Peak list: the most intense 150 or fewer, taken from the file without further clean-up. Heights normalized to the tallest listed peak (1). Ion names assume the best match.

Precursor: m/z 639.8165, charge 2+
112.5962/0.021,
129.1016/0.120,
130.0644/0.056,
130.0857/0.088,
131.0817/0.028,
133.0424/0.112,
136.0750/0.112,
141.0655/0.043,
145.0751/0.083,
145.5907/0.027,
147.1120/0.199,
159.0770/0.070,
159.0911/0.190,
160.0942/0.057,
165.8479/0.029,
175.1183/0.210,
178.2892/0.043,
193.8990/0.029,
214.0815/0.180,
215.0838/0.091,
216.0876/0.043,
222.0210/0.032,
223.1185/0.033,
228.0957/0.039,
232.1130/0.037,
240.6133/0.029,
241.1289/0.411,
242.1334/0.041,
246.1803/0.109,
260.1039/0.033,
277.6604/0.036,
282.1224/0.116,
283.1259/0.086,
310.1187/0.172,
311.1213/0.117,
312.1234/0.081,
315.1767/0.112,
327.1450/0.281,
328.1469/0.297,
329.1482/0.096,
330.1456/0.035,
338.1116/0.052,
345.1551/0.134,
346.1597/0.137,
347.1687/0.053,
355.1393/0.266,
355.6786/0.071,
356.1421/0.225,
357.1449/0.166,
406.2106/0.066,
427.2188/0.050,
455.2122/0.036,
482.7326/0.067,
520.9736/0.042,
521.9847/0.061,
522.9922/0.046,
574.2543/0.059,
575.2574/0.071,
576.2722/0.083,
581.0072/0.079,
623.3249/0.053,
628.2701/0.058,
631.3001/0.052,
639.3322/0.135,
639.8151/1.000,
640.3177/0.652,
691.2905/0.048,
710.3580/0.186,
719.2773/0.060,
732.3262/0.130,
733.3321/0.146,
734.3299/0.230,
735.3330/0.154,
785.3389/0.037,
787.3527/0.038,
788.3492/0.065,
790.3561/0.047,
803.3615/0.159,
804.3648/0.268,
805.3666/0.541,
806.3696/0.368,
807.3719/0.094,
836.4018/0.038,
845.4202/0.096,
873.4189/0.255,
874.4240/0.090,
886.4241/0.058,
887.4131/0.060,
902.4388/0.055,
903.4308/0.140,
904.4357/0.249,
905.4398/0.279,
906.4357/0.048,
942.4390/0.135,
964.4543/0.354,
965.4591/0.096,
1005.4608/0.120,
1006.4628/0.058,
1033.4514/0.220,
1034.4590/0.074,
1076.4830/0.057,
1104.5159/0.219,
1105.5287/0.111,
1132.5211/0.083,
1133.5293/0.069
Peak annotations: 639.8151 -> precursor 2+, 640.3177 -> precursor 2+ 13C, 964.4543 -> y8, 873.4189 -> b7, 1033.4514 -> b8, 147.1120 -> y1, 710.3580 -> b6, 129.1016 -> y1-H2O, 1005.4608 -> a8, 136.0750 -> imm(Y), 133.0424 -> imm(C(cam)), 315.1767 -> b2, 246.1803 -> y2, 965.4591 -> y8 13C, 845.4202 -> a7, 874.4240 -> b7 13C, 130.0857 -> y1-NH3, 1132.5211 -> b9, 1034.4590 -> b8 13C, 355.6786 -> b6 2+, 159.0770 -> b1, 1133.5293 -> b9 13C, 482.7326 -> y8 2+, 406.2106 -> y3, 719.2773 -> int. PPNSYC[Carbamidomethyl], 1006.4628 -> a8 13C, 347.1687 -> b6-NH3 2+, 623.3249 -> b5, 631.3001 -> precursor-NH3 2+, 131.0817 -> a1
Top candidate: [Carbamidomethyl]-TRPPNSYC[Carbamidomethyl]VK
Conf.: leaning, 80%

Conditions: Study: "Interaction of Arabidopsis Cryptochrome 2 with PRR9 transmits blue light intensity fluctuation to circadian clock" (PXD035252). Material from Arabidopsis thaliana was analysed. Sample details: genotype: PRR9:PRR9-GFP transgenic; material: seedlings; treatment: blue light 40 µmol m-2 s-1; time: 5 h blue light from ZT0 (ZT5); medium: MS medium with 3% sucrose; extract: GFP-Trap immunoprecipitation of PRR9-GFP, on-bead trypsin digest. The proteins had been digested by trypsin. The fragmentation method was HCD, and the measurements were made on Orbitrap Fusion Lumos.